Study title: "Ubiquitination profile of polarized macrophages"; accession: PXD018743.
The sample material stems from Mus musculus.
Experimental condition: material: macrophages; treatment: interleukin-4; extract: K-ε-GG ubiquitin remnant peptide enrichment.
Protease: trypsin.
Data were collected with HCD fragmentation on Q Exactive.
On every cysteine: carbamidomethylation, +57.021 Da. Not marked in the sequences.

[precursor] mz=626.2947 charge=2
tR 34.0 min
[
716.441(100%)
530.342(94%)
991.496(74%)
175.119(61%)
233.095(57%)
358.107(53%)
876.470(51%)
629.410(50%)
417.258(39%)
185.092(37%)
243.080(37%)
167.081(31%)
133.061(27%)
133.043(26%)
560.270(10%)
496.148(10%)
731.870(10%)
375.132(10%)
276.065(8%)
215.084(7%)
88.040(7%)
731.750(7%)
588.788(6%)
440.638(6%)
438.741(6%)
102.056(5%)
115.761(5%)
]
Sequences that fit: {"EMDCSVLK(+114.04)R": "99%"}
Chemical formula: C49H86N16O18S2
Error: +0.1 ppm
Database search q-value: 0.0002
From protein: Dual specificity protein phosphatase 4 (Dusp4, Q8BFV3)
Location: 9-17
Species: Mus musculus
Precursor neutral mass: 1250.575 Da
Residues the ladder does not order: E1-M2
Ion assignments: 175.119 [y1] | 417.258 [y2] | 530.342 [y3] | 629.410 [y4] | 716.441 [y5] | 876.470 [y6] | 438.741 [y6 2+] | 991.496 [y7] | 243.080 [b2-H2O] | 358.107 [b3-H2O] | 102.056 [a1] | 233.095 [a2] | 276.065 [internal DC] | 88.040 [imm. D] | 133.043 [imm. C(cam)]